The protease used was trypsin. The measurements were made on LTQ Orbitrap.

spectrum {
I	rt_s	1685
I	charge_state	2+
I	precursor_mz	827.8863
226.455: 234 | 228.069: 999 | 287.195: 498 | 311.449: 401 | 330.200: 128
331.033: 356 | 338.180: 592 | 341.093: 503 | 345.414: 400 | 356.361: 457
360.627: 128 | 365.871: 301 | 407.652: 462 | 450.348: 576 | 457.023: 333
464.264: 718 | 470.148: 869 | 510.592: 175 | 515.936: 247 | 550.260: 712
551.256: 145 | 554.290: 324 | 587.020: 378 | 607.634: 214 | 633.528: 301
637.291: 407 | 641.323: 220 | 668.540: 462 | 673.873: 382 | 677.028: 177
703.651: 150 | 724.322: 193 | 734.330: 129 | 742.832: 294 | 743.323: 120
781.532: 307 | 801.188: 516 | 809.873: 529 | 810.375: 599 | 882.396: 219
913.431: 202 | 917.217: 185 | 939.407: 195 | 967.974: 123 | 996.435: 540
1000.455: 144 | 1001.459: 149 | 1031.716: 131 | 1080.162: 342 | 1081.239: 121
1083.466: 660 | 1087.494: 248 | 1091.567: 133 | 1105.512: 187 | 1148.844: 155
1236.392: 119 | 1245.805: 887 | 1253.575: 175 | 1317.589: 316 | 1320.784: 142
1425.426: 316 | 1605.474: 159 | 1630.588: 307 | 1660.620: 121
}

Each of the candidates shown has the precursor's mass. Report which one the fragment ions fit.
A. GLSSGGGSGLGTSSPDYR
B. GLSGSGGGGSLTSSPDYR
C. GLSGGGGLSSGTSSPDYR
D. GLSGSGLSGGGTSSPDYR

Best fit: D
The b and y ions that match come to 9 for A, 8 for B, 8 for C and 12 for D.

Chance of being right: 0.99
Ions assigned:
338.18  y2
550.26  y4
637.29  y5
724.32  y6
882.40  y8
939.41  y9
996.44  y10
1083.47  y11
1253.58  y13
742.83  y16^2
1105.51  b14
1317.59  b16
554.29  b7-H2O
641.32  b8-H2O
913.43  b12-H2O
1000.46  b13-H2O
1087.49  b14-H2O
1001.46  b13-H2O iso1